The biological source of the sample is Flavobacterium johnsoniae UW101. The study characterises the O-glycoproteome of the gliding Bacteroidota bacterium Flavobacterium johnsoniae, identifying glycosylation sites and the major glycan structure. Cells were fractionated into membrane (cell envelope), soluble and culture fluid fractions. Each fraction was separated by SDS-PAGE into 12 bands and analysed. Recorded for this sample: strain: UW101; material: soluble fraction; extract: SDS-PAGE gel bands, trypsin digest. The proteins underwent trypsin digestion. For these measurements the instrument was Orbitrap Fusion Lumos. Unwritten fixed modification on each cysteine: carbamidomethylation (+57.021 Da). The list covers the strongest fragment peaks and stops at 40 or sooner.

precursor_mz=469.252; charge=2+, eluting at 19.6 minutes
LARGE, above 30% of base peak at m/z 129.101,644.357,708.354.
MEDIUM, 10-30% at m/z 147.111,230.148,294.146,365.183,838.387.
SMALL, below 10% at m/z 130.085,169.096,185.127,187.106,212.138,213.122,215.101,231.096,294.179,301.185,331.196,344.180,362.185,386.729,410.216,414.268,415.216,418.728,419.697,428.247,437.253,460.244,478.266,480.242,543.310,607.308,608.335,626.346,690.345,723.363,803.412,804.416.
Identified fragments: 147.111 (y(1) +K) | 294.146 (y(2) +M(ox)) | 365.183 (y(3) +A) | 478.266 (y(4) +I) | 607.308 (y(5) +E) | 708.354 (y(6) +T) | 418.728 (y(7)^2 +K) | 230.148 (b(2) +TK) | 331.196 (b(3) +T) | 644.357 (b(6) +EIA) | 129.101 (y(1)-H2O) | 130.085 (y(1)-NH3) | 301.185 (y(3)-CH4SO) | 414.268 (y(4)-CH4SO) | 543.310 (y(5)-CH4SO) | 690.345 (y(6)-H2O) | 386.729 (y(7)-CH4SO^2) | 410.216 (y(7)-NH3^2) | 212.138 (b(2)-H2O) | 213.122 (b(2)-NH3) | 626.346 (b(6)-H2O) | 437.253 (parent-CH4SO^2) | 185.127 (internal IA) | 231.096 (internal TE) | 344.180 (internal TEI) | 415.216 (internal TEIA)
Best match: TKTEIAM(ox)K (very high, 99%)
Chemical formula: C39H72N10O14S
Theoretical neutral mass: 936.4950 Da
Explained intensity: 81%
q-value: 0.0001
Species: Flavobacterium johnsoniae
Precursor neutral mass: 936.489 Da
Stretches of unproven order: none